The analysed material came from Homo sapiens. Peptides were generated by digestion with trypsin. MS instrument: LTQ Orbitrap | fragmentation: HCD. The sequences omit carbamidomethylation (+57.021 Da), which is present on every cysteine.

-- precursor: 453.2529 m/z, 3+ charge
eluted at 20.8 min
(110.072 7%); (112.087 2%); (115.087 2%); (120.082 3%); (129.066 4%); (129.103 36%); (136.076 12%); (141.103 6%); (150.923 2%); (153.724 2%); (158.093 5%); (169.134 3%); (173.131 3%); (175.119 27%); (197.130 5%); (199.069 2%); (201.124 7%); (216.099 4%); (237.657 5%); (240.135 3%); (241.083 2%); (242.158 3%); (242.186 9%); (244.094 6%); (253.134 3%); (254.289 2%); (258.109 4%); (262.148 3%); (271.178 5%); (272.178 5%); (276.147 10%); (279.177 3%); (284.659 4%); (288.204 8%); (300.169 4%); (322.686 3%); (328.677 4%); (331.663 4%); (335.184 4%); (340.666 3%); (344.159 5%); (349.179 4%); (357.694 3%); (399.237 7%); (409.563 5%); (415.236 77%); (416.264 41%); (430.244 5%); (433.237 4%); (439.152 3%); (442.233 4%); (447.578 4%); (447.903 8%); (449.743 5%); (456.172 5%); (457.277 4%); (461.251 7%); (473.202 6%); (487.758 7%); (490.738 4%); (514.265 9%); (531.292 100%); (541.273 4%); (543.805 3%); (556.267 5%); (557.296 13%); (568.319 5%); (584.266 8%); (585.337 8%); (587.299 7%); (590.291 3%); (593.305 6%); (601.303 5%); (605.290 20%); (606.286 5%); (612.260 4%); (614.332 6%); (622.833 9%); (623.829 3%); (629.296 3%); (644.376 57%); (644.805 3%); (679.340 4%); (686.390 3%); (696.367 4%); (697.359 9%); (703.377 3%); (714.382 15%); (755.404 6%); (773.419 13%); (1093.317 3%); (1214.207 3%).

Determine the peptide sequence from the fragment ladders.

Precursor (3+) at m/z 453.2529: neutral mass 1356.737 Da.

With water plus a proton (19.018) as the starting point, the y ladder from the C-terminus reads:
y1 175.119: +156.101 = R
y2 288.204: +113.085 = L/I
y3 416.264: +128.060 = Q
y4 531.292: +115.028 = D
y5 644.376: +113.084 = L/I
y6 773.419: +129.043 = E
From the final y ion to the whole peptide (MH+): 584.33 = residues not identified by this step

From a start of one proton (1.007), the b ions read from the N-terminal end:
b2 242.186: +241.179 = possibly K + L/I (order not shown)
b4 457.277: +215.091 = possibly N + T, or Q + S (order not shown)
b5 585.337: +128.060 = Q
b6 714.382: +129.045 = E

So far the sequence reads {241.179}{215.091}QELDQLR, with masses in place of the unread parts. Any L could be I.

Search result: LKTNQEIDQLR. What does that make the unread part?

- LK: calculated 241.179, observed 241.179
- TN: calculated 215.091, observed 215.091
Its calculated mass is 1356.736 Da, and the precursor gives 1356.737.

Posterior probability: 0.99
Labelled peaks:
mz,ion
112.087,imm R-NH3
158.093,y1-NH3
175.119,y1
216.099,internal TN
242.186,b2
244.094,internal DQ
258.109,internal QE
271.178,y2-NH3
284.659,b5-NH3²⁺
288.204,y2
344.159,internal TNQ
349.179,b6-NH3²⁺
357.694,b6²⁺
399.237,y3-NH3
416.264,y3
442.233,y7-H2O²⁺
447.578,precursor-NH3³⁺
457.277,b4
473.202,internal TNQE
514.265,y4-NH3
531.292,y4
585.337,b5
622.833,y10²⁺
644.376,y5
686.390,a6
696.367,b6-H2O
697.359,b6-NH3
714.382,b6
755.404,y6-H2O
773.419,y6